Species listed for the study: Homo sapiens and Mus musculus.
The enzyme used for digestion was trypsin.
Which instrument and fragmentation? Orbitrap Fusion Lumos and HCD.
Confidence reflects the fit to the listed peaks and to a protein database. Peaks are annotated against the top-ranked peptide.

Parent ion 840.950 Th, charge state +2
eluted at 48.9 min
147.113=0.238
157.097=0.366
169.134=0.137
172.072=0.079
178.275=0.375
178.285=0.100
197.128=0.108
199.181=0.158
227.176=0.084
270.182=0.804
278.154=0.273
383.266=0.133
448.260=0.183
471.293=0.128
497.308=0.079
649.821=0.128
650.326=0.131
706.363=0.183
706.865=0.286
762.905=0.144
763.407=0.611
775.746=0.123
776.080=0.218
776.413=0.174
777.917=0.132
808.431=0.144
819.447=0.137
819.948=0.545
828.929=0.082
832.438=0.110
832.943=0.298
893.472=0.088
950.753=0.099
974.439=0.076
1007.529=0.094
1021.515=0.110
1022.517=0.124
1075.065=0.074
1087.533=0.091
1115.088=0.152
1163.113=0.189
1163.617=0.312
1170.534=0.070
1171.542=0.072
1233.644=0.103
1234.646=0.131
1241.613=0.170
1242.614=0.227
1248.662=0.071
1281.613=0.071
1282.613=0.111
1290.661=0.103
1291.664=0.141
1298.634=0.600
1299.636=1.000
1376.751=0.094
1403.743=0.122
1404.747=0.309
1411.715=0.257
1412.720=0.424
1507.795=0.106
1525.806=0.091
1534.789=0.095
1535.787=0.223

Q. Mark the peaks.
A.
* 270.18 = b2
* 1298.63 = y12
* 1412.72 = y13 M+1
* 157.10 = b1
* 706.87 = y13 2+ M+1
* 278.15 = y2
* 1411.72 = y13
* 147.11 = y1
* 1242.61 = y11 M+1
* 448.26 = y4
* 706.36 = y13 2+
* 1241.61 = y11
* 762.91 = y14 2+
* 1291.66 = b12 M+1
* 383.27 = b3
* 1234.65 = b11 M+1
* 650.33 = y12 2+ M+1
* 649.82 = y12 2+
* 1403.74 = b13
* 1282.61 = y12-NH3 M+1
* 832.44 = parent-NH3 2+
* 1233.64 = b11
* 1290.66 = b12
* 1534.79 = b14
* 893.47 = y8
* 497.31 = b5
* 1281.61 = y12-NH3

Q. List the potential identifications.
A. [Carbamyl]-ILLGGYQSRAMGLMK [85%]; alternatively other [15%]

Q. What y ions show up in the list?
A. y1, y2, y4, y8, y11, y12, y13 and y14.

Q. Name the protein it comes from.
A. Cell division cycle 5-like protein (CDC5L, Q99459, Homo sapiens), residues 719 to 733 (other genes whose proteins hold it: 6).

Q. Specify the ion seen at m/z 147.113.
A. Peak at m/z 147.113, assigned y1: the last residue (K), charge 1+.

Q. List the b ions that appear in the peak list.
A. b1, b2, b3, b5, b11, b12, b13 and b14.